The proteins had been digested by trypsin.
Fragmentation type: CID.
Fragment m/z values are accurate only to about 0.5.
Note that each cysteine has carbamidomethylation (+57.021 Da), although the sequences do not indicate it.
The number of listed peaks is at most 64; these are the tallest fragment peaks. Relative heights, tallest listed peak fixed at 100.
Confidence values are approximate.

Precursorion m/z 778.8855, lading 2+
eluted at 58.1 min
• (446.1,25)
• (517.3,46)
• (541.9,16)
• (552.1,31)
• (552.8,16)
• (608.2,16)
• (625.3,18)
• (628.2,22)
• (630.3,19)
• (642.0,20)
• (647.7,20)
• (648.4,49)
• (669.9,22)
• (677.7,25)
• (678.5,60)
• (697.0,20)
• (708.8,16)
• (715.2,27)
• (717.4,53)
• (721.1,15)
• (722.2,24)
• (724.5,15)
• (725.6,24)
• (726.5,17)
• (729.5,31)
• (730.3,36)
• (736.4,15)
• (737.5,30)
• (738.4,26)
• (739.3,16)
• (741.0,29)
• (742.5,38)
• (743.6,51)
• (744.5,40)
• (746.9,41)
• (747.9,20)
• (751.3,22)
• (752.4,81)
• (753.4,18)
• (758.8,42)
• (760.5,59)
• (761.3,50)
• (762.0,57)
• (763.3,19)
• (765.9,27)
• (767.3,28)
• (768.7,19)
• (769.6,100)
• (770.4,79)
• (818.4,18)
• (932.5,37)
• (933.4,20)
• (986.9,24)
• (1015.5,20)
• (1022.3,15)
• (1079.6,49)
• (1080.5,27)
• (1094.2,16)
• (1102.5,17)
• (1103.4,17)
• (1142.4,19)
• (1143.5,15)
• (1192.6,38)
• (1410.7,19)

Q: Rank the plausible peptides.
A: SNYLM[Oxidation]NTSIAGLEK (prob. 0.99)

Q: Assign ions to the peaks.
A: 446.1 -> y4 | 517.3 -> y5 | 630.3 -> y6 | 717.4 -> y7 | 818.4 -> y8 | 932.5 -> y9 | 1079.6 -> y10 | 1192.6 -> y11 | 678.5 -> y12^2 | 625.3 -> b5 | 1410.7 -> b13 | 608.2 -> b5-17 | 722.2 -> b6-17 | 769.6 -> p-18^2 | 933.4 -> y9 isotope | 1080.5 -> y10 isotope

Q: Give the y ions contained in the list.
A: y4, y5, y6, y7, y8, y9, y10, y11 and y12.